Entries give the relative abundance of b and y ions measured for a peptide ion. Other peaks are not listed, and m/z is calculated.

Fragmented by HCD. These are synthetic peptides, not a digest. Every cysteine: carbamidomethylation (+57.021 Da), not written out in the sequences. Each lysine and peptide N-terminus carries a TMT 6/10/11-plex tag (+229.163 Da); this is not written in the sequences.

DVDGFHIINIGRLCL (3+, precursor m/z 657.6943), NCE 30
450.724 ... 1000 (b(6)^2) / 958.550 ... 430 (y(8)) / 763.382 ... 400 (b(5)) / 507.266 ... 370 (b(7)^2) / 845.466 ... 260 (y(7)) / 1071.634 ... 150 (y(9)) / 559.292 ... 130 (b(3)) / 563.808 ... 130 (b(8)^2) /
620.830 ... 120 (b(9)^2) / 618.339 ... 110 (y(5)) / 731.423 ... 70 (y(6)) / 900.441 ... 60 (b(6)) / 706.895 ... 50 (y(12)^2) / 616.314 ... 40 (b(4)) / 677.372 ... 40 (b(10)^2) / 292.133 ... 30 (y(2)) /
604.850 ... 30 (y(10)^2) / 840.475 ... 30 (b(13)^2) / 561.318 ... 20 (y(4))

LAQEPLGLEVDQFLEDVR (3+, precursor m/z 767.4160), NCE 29
671.393 ... 1000 (b(4)) / 938.551 ... 910 (b(7)) / 1021.495 ... 680 (y(8)) / 274.187 ... 490 (y(2)) / 1120.563 ... 470 (y(9)) / 881.529 ... 400 (b(6)) / 1249.606 ... 360 (y(10)) / 778.409 ... 350 (y(6)) /
1180.677 ... 330 (b(9)) / 631.341 ... 290 (y(5)) / 1051.635 ... 290 (b(8)) / 906.468 ... 260 (y(7)) / 518.257 ... 240 (y(4)) / 175.119 ... 190 (y(1)) / 1419.711 ... 180 (y(12)) / 542.350 ... 160 (b(3)) /
389.214 ... 150 (y(3)) / 414.291 ... 90 (b(2)) / 1279.746 ... 90 (b(10)) / 343.254 ... 80 (b(1)) / 768.445 ... 50 (b(5)) / 1362.690 ... 50 (y(11)) / 1394.773 ... 50 (b(11)) / 815.428 ... 30 (y(14)^2) /
1532.796 ... 30 (y(13))

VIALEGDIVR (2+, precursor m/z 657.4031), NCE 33
387.271 ... 1000 (y(3)) / 927.535 ... 910 (b(7)) / 329.239 ... 770 (b(1)) / 985.568 ... 650 (y(9)) / 175.119 ... 550 (y(1)) / 559.320 ... 380 (y(5)) / 442.323 ... 370 (b(2)) / 872.484 ... 330 (y(8)) /
513.360 ... 310 (b(3)) / 626.444 ... 290 (b(4)) / 755.486 ... 290 (b(5)) / 1040.619 ... 200 (b(8)) / 801.446 ... 150 (y(7)) / 1139.687 ... 130 (b(9)) / 688.362 ... 120 (y(6)) / 274.187 ... 50 (y(2)) /
812.508 ... 40 (b(6)) / 502.298 ... 30 (y(4))

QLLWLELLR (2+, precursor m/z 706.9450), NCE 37
175.119 ... 1000 (y(1)) / 1012.603 ... 930 (b(6)) / 584.397 ... 900 (b(3)) / 358.229 ... 890 (b(1)) / 770.476 ... 830 (b(4)) / 471.313 ... 660 (b(2)) / 1055.661 ... 610 (y(8)) / 401.287 ... 470 (y(3)) /
942.577 ... 470 (y(7)) / 883.560 ... 450 (b(5)) / 829.493 ... 410 (y(6)) / 1125.687 ... 310 (b(7)) / 643.414 ... 190 (y(5)) / 1238.771 ... 150 (b(8)) / 288.203 ... 100 (y(2)) / 530.330 ... 100 (y(4))

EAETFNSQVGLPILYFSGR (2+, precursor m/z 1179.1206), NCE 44
359.213 ... 1000 (b(1)) / 559.292 ... 890 (b(3)) / 660.340 ... 560 (b(4)) / 430.250 ... 540 (b(2)) / 807.409 ... 340 (b(5)) / 921.452 ... 340 (b(6)) / 952.525 ... 320 (y(8)) / 175.119 ... 300 (y(1)) /
1136.542 ... 210 (b(8)) / 629.304 ... 180 (y(5)) / 1008.484 ... 180 (b(7)) / 466.241 ... 170 (y(4)) / 1122.631 ... 160 (y(10)) / 319.172 ... 140 (y(3)) / 742.388 ... 140 (y(6)) / 232.140 ... 100 (y(2)) /
1292.632 ... 100 (b(10)) / 1221.699 ... 90 (y(11)) / 1436.790 ... 70 (y(13)) / 1235.611 ... 50 (b(9)) / 855.472 ... 40 (y(7)) / 1065.609 ... 40 (y(9)) / 1349.758 ... 40 (y(12)) / 1550.833 ... 40 (y(14)) /
1697.901 ... 30 (y(15)) / 1798.949 ... 30 (y(16)) / 1405.716 ... 20 (b(11))

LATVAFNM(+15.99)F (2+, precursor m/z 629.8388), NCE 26
685.445 ... 1000 (b(5)) / 832.513 ... 600 (b(6)) / 946.556 ... 410 (b(7)) / 614.407 ... 370 (b(4)) / 313.122 ... 300 (y(2)) / 427.165 ... 120 (y(3)) / 515.339 ... 80 (b(3)) / 574.233 ... 60 (y(4)) /
414.291 ... 40 (b(2))

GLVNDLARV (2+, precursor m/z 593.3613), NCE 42
728.414 ... 1000 (b(5)) / 458.309 ... 580 (y(4)) / 400.276 ... 410 (b(2)) / 499.344 ... 310 (b(3)) / 287.192 ... 210 (b(1)) / 613.387 ... 170 (b(4)) / 841.498 ... 120 (b(6)) / 687.378 ... 90 (y(6)) /
912.535 ... 80 (b(7)) / 345.224 ... 70 (y(3)) / 274.187 ... 60 (y(2)) / 534.822 ... 60 (b(8)^2) / 786.447 ... 50 (y(7)) / 573.336 ... 30 (y(5)) / 118.086 ... 20 (y(1)) / 899.531 ... 20 (y(8))

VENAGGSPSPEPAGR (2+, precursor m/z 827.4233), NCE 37
400.230 ... 1000 (y(4)) / 844.436 ... 470 (b(7)) / 329.239 ... 410 (b(1)) / 458.281 ... 380 (b(2)) / 1325.608 ... 350 (y(14)) / 572.324 ... 300 (b(3)) / 1254.616 ... 290 (b(11)) / 810.410 ... 280 (y(8)) /
1011.485 ... 280 (y(11)) / 1196.565 ... 270 (y(13)) / 1028.521 ... 230 (b(9)) / 175.119 ... 210 (y(1)) / 643.361 ... 210 (b(4)) / 757.404 ... 200 (b(6)) / 1082.522 ... 180 (y(12)) / 626.326 ... 170 (y(6)) /
700.383 ... 130 (b(5)) / 954.464 ... 80 (y(10)) / 897.442 ... 60 (y(9)) / 232.140 ... 50 (y(2)) / 713.358 ... 40 (y(7)) / 303.178 ... 20 (y(3)) / 529.273 ... 20 (y(5)) / 941.489 ... 20 (b(8)) /
1422.706 ... 10 (b(13))

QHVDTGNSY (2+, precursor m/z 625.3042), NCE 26
491.251 ... 1000 (b(7)^2) / 534.767 ... 850 (b(8)^2) / 709.383 ... 380 (b(4)) / 594.356 ... 340 (b(3)) / 434.230 ... 270 (b(6)^2) / 981.495 ... 230 (b(7)) / 810.431 ... 220 (b(5)) / 867.452 ... 220 (b(6)) /
269.113 ... 200 (y(2)) / 495.288 ... 190 (b(2)) / 182.081 ... 150 (y(1)) / 405.719 ... 120 (b(5)^2) / 355.195 ... 90 (b(4)^2) / 656.252 ... 90 (y(6)) / 541.225 ... 80 (y(5))

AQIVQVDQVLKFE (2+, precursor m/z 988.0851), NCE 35
429.266 ... 1000 (b(2)) / 542.350 ... 711 (b(3)) / 641.418 ... 530 (b(4)) / 301.207 ... 470 (b(1)) / 841.024 ... 422 (b(11)^2) / 769.477 ... 410 (b(5)) / 652.387 ... 361 (y(3)) / 765.471 ... 289 (y(4)) /
983.572 ... 289 (b(7)) / 992.598 ... 205 (y(6)) / 868.545 ... 157 (b(6)) / 1107.625 ... 133 (y(7)) / 1111.631 ... 133 (b(8)) / 914.558 ... 120 (b(12)^2) / 864.539 ... 108 (y(5)) / 1210.699 ... 108 (b(9)) /
1206.693 ... 96 (y(8)) / 1334.752 ... 84 (y(9)) / 1433.820 ... 72 (y(10)) / 1323.783 ... 60 (b(10)) / 1546.904 ... 24 (y(11))

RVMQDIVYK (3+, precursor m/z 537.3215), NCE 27
430.237 ... 1000 (b(5)^2) / 539.339 ... 470 (y(2)) / 536.313 ... 280 (b(7)^2) / 751.492 ... 230 (y(4)) / 486.779 ... 220 (b(6)^2) / 638.407 ... 210 (y(3)) / 376.276 ... 180 (y(1)) / 617.844 ... 50 (b(8)^2) /
270.173 ... 30 (y(2)^2) / 372.723 ... 30 (b(4)^2) / 859.466 ... 30 (b(5)) / 972.550 ... 30 (b(6)) / 319.707 ... 20 (y(3)^2) / 866.518 ... 20 (y(5)) / 193.639 ... 10 (b(1)^2) / 308.694 ... 10 (b(3)^2)

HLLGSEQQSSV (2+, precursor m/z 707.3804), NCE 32
497.780 ... 1000 (b(7)^2) / 561.809 ... 860 (b(8)^2) / 866.493 ... 730 (b(6)) / 994.552 ... 670 (b(7)) / 593.397 ... 590 (b(3)) / 480.313 ... 400 (b(2)) / 605.325 ... 390 (b(9)^2) / 433.750 ... 380 (b(6)^2) /
737.451 ... 360 (b(5)) / 367.229 ... 280 (b(1)) / 650.419 ... 260 (b(4)) / 205.118 ... 240 (y(2)) / 1122.610 ... 240 (b(8)) / 369.229 ... 110 (b(5)^2) / 118.086 ... 80 (y(1)) / 292.150 ... 70 (y(3)) /
420.209 ... 70 (y(4)) / 1209.642 ... 40 (b(9))

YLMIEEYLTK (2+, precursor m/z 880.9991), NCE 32
637.358 ... 1000 (b(3)) / 393.234 ... 980 (b(1)) / 506.318 ... 930 (b(2)) / 1011.556 ... 730 (y(6)) / 477.323 ... 720 (y(2)) / 376.276 ... 630 (y(1)) / 750.442 ... 600 (b(4)) / 1255.681 ... 560 (y(8)) /
1008.527 ... 540 (b(6)) / 1124.640 ... 530 (y(7)) / 753.471 ... 520 (y(4)) / 879.485 ... 510 (b(5)) / 1171.591 ... 460 (b(7)) / 882.513 ... 450 (y(5)) / 590.407 ... 440 (y(3)) / 1368.765 ... 420 (y(9)) /
1284.675 ... 300 (b(8)) / 1385.722 ... 160 (b(9))